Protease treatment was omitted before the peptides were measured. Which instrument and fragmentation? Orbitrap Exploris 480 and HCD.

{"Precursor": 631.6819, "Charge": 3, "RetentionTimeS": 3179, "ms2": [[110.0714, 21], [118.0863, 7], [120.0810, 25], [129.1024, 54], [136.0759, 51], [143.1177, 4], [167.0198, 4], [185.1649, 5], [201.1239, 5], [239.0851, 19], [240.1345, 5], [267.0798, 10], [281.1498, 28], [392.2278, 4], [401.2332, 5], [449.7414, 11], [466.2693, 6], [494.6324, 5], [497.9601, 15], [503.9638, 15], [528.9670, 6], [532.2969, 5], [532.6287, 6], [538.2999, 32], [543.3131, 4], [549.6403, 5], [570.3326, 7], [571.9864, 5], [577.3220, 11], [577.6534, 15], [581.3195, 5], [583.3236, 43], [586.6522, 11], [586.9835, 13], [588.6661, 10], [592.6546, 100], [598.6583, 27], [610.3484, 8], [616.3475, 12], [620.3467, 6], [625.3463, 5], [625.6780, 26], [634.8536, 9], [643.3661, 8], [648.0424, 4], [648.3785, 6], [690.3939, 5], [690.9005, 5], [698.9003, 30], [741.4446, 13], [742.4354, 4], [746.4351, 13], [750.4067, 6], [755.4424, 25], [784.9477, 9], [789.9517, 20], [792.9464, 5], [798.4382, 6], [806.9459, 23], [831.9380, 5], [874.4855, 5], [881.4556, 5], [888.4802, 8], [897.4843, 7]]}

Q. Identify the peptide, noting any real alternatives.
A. EREIVRDIKEKLCYV, probability 0.99

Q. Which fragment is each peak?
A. [(118.09, "y1"), (136.08, "Imm-Y"), (281.15, "y2"), (392.23, "b6++"), (449.74, "b7++"), (570.33, "b9++"), (588.67, "y14+++"), (625.68, "precursor-H2O+++"), (634.85, "b10++"), (690.39, "b11-NH3++"), (690.90, "b11-NH3++ isotope"), (698.90, "b11++"), (746.44, "b12-H2O++"), (755.44, "b12++"), (798.44, "b13-NH3++"), (806.95, "b13++"), (881.46, "b7-NH3"), (888.48, "b14++")]